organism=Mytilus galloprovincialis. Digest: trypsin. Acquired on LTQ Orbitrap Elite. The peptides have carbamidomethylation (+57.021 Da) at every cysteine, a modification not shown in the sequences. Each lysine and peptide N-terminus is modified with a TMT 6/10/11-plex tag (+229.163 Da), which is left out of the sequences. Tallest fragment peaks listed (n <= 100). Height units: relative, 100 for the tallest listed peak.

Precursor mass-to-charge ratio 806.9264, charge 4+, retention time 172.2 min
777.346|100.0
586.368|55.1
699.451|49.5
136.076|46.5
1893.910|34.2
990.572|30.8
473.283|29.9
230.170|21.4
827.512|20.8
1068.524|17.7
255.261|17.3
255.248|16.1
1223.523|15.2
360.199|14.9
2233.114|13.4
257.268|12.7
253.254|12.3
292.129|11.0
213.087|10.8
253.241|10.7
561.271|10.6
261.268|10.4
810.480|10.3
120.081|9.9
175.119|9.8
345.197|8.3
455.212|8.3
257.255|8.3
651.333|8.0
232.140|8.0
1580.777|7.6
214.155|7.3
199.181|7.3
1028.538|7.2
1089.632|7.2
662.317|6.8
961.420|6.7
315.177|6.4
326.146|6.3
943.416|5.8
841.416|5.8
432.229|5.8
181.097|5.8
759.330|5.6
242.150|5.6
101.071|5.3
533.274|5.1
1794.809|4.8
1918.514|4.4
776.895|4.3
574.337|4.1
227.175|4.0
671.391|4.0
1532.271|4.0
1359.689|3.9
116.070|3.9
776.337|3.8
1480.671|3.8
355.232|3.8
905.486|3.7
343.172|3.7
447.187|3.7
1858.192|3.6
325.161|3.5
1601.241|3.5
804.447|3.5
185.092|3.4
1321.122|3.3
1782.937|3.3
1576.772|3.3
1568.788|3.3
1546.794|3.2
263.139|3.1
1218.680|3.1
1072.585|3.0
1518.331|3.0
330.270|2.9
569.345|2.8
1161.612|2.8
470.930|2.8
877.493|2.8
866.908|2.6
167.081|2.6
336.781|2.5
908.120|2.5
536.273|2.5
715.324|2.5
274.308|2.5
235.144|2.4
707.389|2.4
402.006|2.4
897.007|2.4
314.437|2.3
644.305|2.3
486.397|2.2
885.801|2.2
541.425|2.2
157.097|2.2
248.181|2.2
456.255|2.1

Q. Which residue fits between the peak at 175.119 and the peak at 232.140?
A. The gap equals 57.021 and corresponds to glycine (G), which has a residue mass of 57.021.

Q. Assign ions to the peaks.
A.
m/z 175.119: y1+
m/z 232.140: y2+
m/z 360.199: y3+
m/z 473.283: y4+
m/z 586.368: y5+
m/z 699.451: y6+
m/z 827.512: y7+
m/z 990.572: y8+
m/z 1089.632: y9+
m/z 1218.680: y10+
m/z 345.197: b1+
m/z 432.229: b2+
m/z 561.271: b3+
m/z 662.317: b4+
m/z 777.346: b5+
m/z 961.420: b7+
m/z 1223.523: b9+
m/z 1580.777: b10+
m/z 841.416: b11++
m/z 1893.910: b13+
m/z 1068.524: b15++
m/z 343.172: y3-NH3+
m/z 456.255: y4-NH3+
m/z 569.345: y5-NH3+
m/z 810.480: y7-NH3+
m/z 644.305: b4-H2O+
m/z 759.330: b5-H2O+
m/z 943.416: b7-H2O+
m/z 533.274: a3+
m/z 157.097: PS-CO internal
m/z 167.081: PS-H2O internal
m/z 185.092: PS internal
m/z 199.181: IL-CO internal
m/z 213.087: DP internal
m/z 214.155: QI-CO internal
m/z 227.175: IL internal
m/z 235.144: VY-CO internal
m/z 242.150: QI internal
m/z 263.139: VY internal
m/z 292.129: YQ internal
m/z 355.232: QIL internal
m/z 447.187: DPSF internal
m/z 455.212: PDLE internal
m/z 574.337: DKT internal
m/z 671.391: DKTP internal
m/z 707.389: SFDK internal
m/z 804.447: PSFDK internal
m/z 905.486: PSFDKT internal
m/z 101.071: imm. Q
m/z 120.081: imm. F
m/z 136.076: imm. Y
m/z 230.170: cleaved tag

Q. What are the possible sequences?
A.
* DSETDPSFDKTPDLEVYQILIQGR - 99%

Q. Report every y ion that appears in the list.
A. y1, y2, y3, y4, y5, y6, y7, y8, y9 and y10.